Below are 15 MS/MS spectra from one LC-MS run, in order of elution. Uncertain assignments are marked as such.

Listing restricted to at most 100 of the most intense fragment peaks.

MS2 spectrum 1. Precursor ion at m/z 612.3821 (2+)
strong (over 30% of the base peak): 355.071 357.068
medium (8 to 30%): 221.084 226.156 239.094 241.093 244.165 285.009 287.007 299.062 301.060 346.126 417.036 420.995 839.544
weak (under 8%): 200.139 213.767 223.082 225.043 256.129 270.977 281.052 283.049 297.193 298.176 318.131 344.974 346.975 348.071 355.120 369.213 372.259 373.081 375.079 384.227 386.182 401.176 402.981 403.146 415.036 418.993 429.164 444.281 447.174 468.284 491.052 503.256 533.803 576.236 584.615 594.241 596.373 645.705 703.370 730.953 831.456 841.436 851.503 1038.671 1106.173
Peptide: SPAKPK(lac)AVKPK via the M+1 peak (low, 40%)
Identified fragments: 226.156 [y2-H2O]; 244.165 [y2]; 256.129 [b3]; 372.259 [y3]; 384.227 [b4]; 839.544 [y7]; 851.503 [b8]; 1038.671 [y9]

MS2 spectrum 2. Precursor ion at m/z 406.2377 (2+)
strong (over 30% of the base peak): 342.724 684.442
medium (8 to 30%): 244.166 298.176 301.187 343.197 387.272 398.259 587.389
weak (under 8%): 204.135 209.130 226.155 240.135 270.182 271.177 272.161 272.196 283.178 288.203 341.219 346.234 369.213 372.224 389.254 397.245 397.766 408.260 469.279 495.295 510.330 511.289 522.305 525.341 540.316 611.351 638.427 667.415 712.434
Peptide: K(lac)AAPAPGK (medium, 75%)
Identified fragments: 204.135 [y2]; 240.135 [int AAP]; 244.166 [a2]; 272.161 [b2]; 283.178 [y3-H2O]; 301.187 [y3]; 343.197 [b3]; 372.224 [y4]; 469.279 [y5]; 511.289 [b5]; 540.316 [y6]; 611.351 [y7]

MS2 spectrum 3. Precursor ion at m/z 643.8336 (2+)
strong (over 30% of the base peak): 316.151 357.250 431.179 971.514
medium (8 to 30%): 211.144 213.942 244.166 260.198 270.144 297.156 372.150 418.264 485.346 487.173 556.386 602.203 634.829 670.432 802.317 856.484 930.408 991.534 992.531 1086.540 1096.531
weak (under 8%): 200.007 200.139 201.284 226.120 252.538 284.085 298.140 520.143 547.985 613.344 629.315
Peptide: K(lac)DDGENAKPIK (medium, 75%)
Identified fragments: 200.139 [int AK]; 211.144 [int PI]; 260.198 [y2]; 298.140 [b2-H2O]; 316.151 [b2]; 357.250 [y3]; 372.150 [int GENA]; 431.179 [b3]; 485.346 [y4]; 556.386 [y5]; 634.829 [precursor-H2O++]; 670.432 [y6]; 802.317 [b7]; 856.484 [y8]; 930.408 [b8]; 971.514 [y9]; 1086.540 [y10]

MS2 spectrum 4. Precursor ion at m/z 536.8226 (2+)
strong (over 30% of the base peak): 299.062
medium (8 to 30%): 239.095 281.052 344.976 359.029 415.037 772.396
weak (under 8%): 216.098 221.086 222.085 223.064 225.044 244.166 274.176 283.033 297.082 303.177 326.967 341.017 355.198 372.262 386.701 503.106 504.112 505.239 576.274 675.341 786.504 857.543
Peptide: SQATK(lac)LKPK (very low, 35%)
Identified fragments: 216.098 [b2]; 244.166 [y2]; 372.262 [y3]; 786.504 [y6]; 857.543 [y7]

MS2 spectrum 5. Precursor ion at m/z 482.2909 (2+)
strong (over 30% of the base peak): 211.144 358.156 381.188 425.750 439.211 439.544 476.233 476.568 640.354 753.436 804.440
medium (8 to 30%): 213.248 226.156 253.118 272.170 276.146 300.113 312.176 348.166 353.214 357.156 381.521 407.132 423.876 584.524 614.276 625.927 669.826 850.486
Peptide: LPIQK(lac)HR (medium, 70%)
Identified fragments: 211.144 [b2]; 312.176 [y2]; 425.750 [y6++]; 640.354 [y4]; 753.436 [y5]; 850.486 [y6]

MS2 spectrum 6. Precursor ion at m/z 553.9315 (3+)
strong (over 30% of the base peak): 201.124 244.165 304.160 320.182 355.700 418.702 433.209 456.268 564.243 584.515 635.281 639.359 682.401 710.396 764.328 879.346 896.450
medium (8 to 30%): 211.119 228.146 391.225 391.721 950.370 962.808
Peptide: ARPGGK(lac)AADEAMEER (medium, 75%)
Identified fragments: 211.119 [b2-NH3]; 228.146 [b2]; 304.160 [y2]; 320.182 [b6++]; 355.700 [b7++]; 391.225 [b8++]; 433.209 [y3]; 564.243 [y4]; 635.281 [y5]; 639.359 [b6]; 682.401 [a7]; 710.396 [b7]; 764.328 [y6]; 879.346 [y7]; 896.450 [b9]; 950.370 [y8]

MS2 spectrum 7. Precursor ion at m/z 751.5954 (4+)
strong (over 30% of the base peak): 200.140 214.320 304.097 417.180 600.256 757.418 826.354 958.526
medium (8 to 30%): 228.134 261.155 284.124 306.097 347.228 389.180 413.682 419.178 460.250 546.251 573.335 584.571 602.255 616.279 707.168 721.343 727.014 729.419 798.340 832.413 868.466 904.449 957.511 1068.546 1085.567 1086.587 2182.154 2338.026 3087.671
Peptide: RPAC(cam)DPEPGESGSSSDEGC(cam)TVVRPEK(lac)K (very low, 35%)
Identified fragments: 284.124 [int EPG]; 347.228 [y2]; 413.682 [b7++]; 573.335 [y4]; 600.256 [b5]; 729.419 [y5]; 826.354 [b7]; 832.413 [y14++]

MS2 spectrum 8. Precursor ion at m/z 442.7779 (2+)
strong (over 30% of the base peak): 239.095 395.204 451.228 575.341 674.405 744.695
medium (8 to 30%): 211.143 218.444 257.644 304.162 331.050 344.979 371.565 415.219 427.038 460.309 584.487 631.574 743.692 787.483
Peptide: PIVDK(lac)LK (fairly high, 85%) or PIVDKLK(lac) (very low, 5%)
Same sequence; the site is what is uncertain.
Identified fragments (top candidate): 211.143 [b2]; 415.219 [int VDK(lac)]; 460.309 [y3]; 575.341 [y4]; 674.405 [y5]; 787.483 [y6]

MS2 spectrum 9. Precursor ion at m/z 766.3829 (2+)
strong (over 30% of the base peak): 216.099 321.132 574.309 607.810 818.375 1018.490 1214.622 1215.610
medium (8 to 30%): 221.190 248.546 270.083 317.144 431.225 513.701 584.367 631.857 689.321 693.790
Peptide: TNTPVK(lac)EDWNVR via the M+1 peak (low, 40%)
Identified fragments: 216.099 [b2]; 317.144 [b3]; 574.309 [y4]; 607.810 [y9++]; 818.375 [y6]; 1018.490 [y7]; 1214.622 [y9]

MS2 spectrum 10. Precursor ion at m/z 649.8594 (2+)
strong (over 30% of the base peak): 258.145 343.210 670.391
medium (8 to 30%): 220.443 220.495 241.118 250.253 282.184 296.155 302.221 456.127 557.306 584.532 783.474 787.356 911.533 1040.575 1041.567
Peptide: GK(lac)EGAIIVDPAR via the M+1 peak (fairly high, 90%)
Identified fragments: 241.118 [b2-NH3]; 258.145 [b2]; 343.210 [y3]; 557.306 [y5]; 670.391 [y6]; 783.474 [y7]; 911.533 [y9]; 1040.575 [y10]

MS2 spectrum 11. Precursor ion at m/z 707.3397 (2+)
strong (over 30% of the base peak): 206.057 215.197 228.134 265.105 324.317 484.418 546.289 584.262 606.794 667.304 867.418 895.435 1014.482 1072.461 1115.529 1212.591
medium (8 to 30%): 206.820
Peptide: NSPTFK(lac)SFEER (fairly high, 90%)
Identified fragments: 546.289 [int PTFK(lac)]; 606.794 [y9++]; 667.304 [y5]; 867.418 [y6]; 1014.482 [y7]; 1115.529 [y8]; 1212.591 [y9]

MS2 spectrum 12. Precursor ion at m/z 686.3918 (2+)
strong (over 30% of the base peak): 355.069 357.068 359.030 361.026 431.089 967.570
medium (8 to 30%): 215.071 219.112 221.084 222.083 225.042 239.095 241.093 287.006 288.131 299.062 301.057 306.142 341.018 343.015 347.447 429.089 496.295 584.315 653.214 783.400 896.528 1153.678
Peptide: AFSVASK(lac)LALHR (very low, 35%)
Identified fragments: 219.112 [b2]; 288.131 [b3-H2O]; 306.142 [b3]; 496.295 [y4]; 896.528 [y7]; 967.570 [y8]; 1153.678 [y10]

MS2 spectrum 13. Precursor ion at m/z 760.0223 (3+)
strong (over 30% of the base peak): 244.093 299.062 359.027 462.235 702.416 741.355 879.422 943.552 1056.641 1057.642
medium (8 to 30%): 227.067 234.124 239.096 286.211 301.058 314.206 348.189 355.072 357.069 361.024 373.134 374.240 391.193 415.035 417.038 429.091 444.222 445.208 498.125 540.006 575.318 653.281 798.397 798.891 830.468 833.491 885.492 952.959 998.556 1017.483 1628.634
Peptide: DQEFYIPYRPK(lac)DFDSER via the M+1 peak (low, 40%)
Identified fragments: 227.067 [b2-NH3]; 244.093 [b2]; 373.134 [b3]; 391.193 [y3]; 653.281 [y5]; 741.355 [y11++]; 879.422 [y13++]; 952.959 [y14++]; 1017.483 [y15++]

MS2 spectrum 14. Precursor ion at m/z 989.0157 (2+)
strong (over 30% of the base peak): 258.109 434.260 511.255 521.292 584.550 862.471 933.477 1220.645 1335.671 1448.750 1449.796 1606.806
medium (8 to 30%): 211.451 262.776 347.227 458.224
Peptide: GEALSALDSK(lac)ANNLSSLSK (medium, 75%)
Identified fragments: 258.109 [b3]; 347.227 [y3]; 434.260 [y4]; 458.224 [b5]; 511.255 [b6-H2O]; 521.292 [y5]; 862.471 [y8]; 1220.645 [y11]; 1335.671 [y12]; 1448.750 [y13]; 1606.806 [y15]

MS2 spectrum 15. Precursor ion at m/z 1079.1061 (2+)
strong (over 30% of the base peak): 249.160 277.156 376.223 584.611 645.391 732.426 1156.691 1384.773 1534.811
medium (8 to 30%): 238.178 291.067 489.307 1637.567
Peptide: YIVFVTNYPLTISGK(lac)IQK via the M+1 peak (low, 40%)
Identified fragments: 249.160 [a2]; 277.156 [b2]; 376.223 [b3]; 645.391 [y5]; 732.426 [y6]; 1156.691 [y10]

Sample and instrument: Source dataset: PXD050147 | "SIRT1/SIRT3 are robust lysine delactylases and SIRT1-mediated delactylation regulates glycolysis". The biological source of the sample is Homo sapiens. Conditions of this sample: strain: HepG2; material: cells; health: hepatoblastoma; genotype: SIRT1 knockout; extract: lysine lactylation peptide enrichment (pan anti-Kla). The proteins underwent trypsin digestion. Instrument used: Q Exactive HF. Fragmentation used: HCD.